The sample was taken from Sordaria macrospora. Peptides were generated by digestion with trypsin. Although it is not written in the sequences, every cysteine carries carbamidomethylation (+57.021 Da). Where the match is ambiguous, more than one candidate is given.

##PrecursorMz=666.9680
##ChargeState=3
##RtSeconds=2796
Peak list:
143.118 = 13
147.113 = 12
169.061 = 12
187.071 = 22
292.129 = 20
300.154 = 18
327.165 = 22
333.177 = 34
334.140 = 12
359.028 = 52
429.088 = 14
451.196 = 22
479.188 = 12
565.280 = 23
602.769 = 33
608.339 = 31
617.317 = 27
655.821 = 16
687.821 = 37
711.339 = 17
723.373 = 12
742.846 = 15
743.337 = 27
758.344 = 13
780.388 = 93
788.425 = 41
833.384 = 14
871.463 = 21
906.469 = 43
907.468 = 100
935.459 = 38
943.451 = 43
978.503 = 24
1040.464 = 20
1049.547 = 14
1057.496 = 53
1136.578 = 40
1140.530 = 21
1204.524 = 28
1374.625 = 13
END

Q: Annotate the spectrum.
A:
147.11,y1
169.06,b2-H2O
187.07,b2
292.13,internal-YQ
333.18,y3
334.14,b3
479.19,b4-H2O
602.77,y10++
608.34,y5
655.82,y12-CH4SO++
687.82,y12++
723.37,y6
742.85,y13-H2O++
743.34,y13-NH3++
780.39,y7
833.38,y14++
943.45,y8
1040.46,y9-NH3
1057.50,y9
1140.53,y10-CH4SO
1204.52,y10
1374.63,y12

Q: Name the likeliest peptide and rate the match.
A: EGFYQGIM(ox)NYGDFKGEK (confidence 99%)

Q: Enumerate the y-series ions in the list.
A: y1, y3, y5, y6, y7, y8, y9, y10, y12 and y14.